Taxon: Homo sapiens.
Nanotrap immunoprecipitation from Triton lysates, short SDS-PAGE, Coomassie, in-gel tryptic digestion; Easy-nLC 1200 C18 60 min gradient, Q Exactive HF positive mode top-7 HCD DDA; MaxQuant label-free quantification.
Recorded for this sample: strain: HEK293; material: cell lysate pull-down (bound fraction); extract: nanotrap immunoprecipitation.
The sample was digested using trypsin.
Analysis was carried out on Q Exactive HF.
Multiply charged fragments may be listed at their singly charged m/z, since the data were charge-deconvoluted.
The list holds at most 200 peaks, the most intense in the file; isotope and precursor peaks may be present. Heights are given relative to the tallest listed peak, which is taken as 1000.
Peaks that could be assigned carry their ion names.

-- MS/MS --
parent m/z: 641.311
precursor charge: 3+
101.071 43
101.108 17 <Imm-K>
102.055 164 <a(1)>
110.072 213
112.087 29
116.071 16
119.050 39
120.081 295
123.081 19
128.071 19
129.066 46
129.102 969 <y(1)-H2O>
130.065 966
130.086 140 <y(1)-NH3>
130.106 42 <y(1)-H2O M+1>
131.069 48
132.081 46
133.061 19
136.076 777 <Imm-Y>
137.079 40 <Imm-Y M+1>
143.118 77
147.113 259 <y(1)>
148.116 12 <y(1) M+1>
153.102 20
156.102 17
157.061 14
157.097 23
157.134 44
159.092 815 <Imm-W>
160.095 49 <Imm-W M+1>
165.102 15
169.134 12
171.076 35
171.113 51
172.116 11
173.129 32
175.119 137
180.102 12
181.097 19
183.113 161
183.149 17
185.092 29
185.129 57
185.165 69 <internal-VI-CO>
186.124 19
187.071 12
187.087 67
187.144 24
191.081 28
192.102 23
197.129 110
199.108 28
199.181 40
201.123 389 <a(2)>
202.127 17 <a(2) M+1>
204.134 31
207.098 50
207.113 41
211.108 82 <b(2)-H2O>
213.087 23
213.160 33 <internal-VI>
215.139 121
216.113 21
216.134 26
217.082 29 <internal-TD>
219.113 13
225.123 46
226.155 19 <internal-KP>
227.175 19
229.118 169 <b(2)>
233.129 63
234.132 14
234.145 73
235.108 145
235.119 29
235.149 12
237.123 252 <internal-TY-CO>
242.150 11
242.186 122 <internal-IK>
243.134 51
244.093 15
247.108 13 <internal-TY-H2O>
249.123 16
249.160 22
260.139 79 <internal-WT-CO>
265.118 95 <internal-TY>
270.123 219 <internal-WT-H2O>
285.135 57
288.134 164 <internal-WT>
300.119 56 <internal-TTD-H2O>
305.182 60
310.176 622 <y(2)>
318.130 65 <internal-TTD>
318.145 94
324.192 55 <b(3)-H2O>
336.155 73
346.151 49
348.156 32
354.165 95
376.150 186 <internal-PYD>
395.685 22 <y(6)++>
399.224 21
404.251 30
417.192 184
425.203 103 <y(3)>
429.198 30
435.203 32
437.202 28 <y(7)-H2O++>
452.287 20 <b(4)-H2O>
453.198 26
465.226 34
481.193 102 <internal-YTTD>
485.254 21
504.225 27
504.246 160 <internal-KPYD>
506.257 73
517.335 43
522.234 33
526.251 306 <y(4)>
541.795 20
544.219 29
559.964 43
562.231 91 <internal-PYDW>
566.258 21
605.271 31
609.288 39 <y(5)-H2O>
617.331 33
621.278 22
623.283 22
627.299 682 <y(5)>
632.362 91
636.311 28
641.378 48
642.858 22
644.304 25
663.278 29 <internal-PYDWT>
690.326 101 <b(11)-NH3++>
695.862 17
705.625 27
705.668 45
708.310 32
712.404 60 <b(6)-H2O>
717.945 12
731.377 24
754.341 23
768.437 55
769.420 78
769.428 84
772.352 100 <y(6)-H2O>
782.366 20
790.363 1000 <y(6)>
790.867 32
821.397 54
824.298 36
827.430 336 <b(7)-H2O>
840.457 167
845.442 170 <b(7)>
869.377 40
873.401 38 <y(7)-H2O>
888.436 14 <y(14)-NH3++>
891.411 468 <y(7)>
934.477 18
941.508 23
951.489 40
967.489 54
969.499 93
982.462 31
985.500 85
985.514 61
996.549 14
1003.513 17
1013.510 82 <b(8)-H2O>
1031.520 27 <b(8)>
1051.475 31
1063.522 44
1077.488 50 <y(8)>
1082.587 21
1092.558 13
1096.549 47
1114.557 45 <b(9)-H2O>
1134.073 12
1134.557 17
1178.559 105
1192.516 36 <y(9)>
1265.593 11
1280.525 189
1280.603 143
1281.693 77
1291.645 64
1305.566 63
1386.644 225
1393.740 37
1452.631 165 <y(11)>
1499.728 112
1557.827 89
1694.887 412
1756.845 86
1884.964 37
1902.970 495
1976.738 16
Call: EVIKPYDWTYTTDYK
Probability: 0.99
PTMs: none; Chemical formula: C91H128N18O28; Calculated mass: 1920.9145 Da; Matched intensity: 54%; Protein match: TIP41-like protein (TIPRL, O75663); Position in protein: 103-117; Precursor neutral mass: 1920.911 Da